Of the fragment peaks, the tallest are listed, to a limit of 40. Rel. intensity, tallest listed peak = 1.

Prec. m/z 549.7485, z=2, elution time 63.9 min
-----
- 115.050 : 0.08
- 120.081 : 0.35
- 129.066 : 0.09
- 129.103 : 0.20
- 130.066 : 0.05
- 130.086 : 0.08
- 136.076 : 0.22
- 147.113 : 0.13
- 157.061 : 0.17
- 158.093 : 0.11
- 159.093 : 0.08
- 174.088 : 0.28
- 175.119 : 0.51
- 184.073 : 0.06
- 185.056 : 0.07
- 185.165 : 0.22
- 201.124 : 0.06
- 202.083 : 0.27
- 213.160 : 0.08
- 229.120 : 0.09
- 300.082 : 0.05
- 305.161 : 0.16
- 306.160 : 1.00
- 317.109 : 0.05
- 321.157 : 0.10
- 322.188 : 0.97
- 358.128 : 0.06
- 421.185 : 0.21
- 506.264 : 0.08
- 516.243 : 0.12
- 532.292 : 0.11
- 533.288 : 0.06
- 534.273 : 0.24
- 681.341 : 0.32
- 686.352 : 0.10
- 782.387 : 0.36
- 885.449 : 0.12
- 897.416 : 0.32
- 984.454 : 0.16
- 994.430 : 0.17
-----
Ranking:
#1 NSDTFIDMR - 99%
Chemical formula: C45H71N13O17S; Theoretical neutral mass: 1097.4812 Da; Error: +1.2 ppm; Share of listed intensity explained: 57%; Bond coverage: 8 of 8; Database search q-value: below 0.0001
Fragment annotation: [(175.12, "y1"), (306.16, "y2"), (421.19, "y3"), (534.27, "y4"), (681.34, "y5"), (782.39, "y6"), (897.42, "y7"), (984.45, "y8"), (202.08, "b2"), (317.11, "b3"), (158.09, "y1-NH3"), (184.07, "b2-H2O"), (185.06, "b2-NH3"), (300.08, "b3-NH3"), (174.09, "a2"), (201.12, "internal-ID-CO"), (229.12, "internal-ID"), (120.08, "immonium F")]

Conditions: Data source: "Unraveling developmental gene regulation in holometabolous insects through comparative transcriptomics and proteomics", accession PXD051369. This one is from Bombyx mori. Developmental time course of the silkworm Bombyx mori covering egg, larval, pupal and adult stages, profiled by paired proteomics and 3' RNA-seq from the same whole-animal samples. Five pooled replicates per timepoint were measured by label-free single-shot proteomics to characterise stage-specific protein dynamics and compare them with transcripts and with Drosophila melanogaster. Recorded for this sample: material: whole animal; time: pupa, day 3 post-pupation; stage: pupa. The protease here was trypsin. These are HCD spectra acquired on Orbitrap Exploris 480.